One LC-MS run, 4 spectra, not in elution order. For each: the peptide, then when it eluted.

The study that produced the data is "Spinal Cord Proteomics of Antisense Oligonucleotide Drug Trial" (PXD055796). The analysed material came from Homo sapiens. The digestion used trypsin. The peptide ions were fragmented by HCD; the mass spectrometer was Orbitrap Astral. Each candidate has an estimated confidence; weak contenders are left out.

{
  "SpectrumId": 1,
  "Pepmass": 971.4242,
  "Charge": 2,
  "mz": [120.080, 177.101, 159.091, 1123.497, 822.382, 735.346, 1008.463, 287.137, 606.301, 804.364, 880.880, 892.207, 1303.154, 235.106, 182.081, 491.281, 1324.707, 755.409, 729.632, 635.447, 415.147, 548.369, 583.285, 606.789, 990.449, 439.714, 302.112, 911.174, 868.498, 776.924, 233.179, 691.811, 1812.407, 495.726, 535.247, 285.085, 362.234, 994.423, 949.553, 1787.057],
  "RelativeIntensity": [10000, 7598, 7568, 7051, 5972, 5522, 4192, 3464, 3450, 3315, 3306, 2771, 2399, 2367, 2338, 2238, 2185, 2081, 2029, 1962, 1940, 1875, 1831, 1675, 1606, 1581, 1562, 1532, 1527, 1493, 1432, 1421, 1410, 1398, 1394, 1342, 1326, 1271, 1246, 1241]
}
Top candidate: (tmtpro)-GEDESWDFGTGAGFY, 99%
Annotated peaks: [(120.080, "Imm-F"), (159.091, "Imm-W"), (182.081, "y1"), (287.137, "int. GTGA"), (302.112, "int. WD"), (362.234, "b1"), (491.281, "b2"), (606.301, "b3"), (735.346, "b4"), (804.364, "b5-H2O"), (822.382, "b5"), (990.449, "b6-H2O"), (1008.463, "b6"), (1123.497, "b7")]
RT: 13.4 min

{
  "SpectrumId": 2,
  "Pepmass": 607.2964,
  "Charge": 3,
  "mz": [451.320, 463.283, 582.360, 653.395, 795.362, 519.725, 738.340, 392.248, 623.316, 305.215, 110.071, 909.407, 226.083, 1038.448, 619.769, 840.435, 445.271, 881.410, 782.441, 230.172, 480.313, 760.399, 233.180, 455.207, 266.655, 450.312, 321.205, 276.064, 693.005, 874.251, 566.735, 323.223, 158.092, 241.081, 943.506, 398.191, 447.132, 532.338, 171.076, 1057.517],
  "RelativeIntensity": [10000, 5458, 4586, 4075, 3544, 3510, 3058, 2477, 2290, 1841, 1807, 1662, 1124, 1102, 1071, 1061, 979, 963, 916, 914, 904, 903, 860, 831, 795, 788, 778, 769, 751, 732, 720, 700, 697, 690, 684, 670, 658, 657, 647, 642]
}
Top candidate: (tmtpro)-SAC(cam)DGNEEAMK(tmtpro), 99%
Annotated peaks: [(276.064, "int. C(cam)D"), (305.215, "intact tag"), (392.248, "b1"), (445.271, "b2-H2O"), (447.132, "int. C(cam)DGN"), (451.320, "y1"), (463.283, "b2"), (582.360, "y2"), (623.316, "b3"), (653.395, "y3"), (738.340, "b4"), (782.441, "y4"), (795.362, "b5"), (881.410, "a6"), (909.407, "b6"), (1038.448, "b7")]
RT: 2.0 min

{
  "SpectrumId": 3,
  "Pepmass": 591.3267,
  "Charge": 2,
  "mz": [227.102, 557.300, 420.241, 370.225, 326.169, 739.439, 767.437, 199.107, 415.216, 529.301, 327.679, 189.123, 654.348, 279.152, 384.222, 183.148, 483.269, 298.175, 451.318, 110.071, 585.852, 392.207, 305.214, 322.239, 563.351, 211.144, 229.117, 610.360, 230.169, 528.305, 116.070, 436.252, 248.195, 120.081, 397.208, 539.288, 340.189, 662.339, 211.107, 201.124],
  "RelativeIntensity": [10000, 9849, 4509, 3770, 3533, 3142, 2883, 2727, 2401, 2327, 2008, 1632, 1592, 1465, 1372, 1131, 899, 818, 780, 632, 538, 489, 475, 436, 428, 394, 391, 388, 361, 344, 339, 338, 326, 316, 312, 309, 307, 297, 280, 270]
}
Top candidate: (tmtpro)-DHPLPEVA, 98%
Annotated peaks: [(110.071, "Imm-H"), (183.148, "int. PL-CO"), (189.123, "y2"), (199.107, "int. PE-CO"), (201.124, "int. EV-CO"), (211.107, "int. EV-H2O"), (211.144, "int. PL"), (227.102, "int. PE"), (229.117, "int. EV"), (305.214, "intact tag"), (326.169, "int. PEV"), (384.222, "b4^2"), (397.208, "y4-H2O"), (415.216, "y4"), (420.241, "b1"), (528.305, "y5"), (529.301, "a2"), (539.288, "b2-H2O"), (557.300, "b2"), (654.348, "b3"), (739.439, "a4"), (767.437, "b4")]
RT: 3.5 min

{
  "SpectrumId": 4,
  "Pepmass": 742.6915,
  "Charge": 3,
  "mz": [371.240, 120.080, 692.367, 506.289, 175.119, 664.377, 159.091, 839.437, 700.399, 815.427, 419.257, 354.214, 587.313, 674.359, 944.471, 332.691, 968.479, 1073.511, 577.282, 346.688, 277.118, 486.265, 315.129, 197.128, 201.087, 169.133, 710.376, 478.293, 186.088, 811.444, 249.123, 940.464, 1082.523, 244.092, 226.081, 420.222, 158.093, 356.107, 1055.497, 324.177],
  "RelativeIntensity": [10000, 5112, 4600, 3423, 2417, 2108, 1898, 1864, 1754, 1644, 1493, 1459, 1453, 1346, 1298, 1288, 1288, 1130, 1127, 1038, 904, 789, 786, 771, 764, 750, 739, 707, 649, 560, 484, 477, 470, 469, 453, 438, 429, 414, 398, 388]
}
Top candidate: (tmtpro)-NSWFENAEEDLTDPVR, 99%
Annotated peaks: [(120.080, "Imm-F"), (158.093, "y1-NH3"), (159.091, "Imm-W"), (169.133, "int. PV-CO"), (175.119, "y1"), (186.088, "int. NA"), (197.128, "int. PV"), (201.087, "int. AE"), (226.081, "int. EN-H2O"), (244.092, "int. EN"), (249.123, "int. FE-CO"), (277.118, "int. FE"), (315.129, "int. ENA"), (354.214, "y3-NH3"), (371.240, "y3"), (419.257, "b1"), (478.293, "a2"), (486.265, "y4"), (506.289, "b2"), (587.313, "y5"), (664.377, "a3"), (674.359, "b3-H2O"), (692.367, "b3"), (700.399, "y6"), (811.444, "a4"), (815.427, "y7"), (839.437, "b4"), (944.471, "y8"), (968.479, "b5"), (1055.497, "y9-H2O"), (1073.511, "y9"), (1082.523, "b6")]
RT: 11.8 min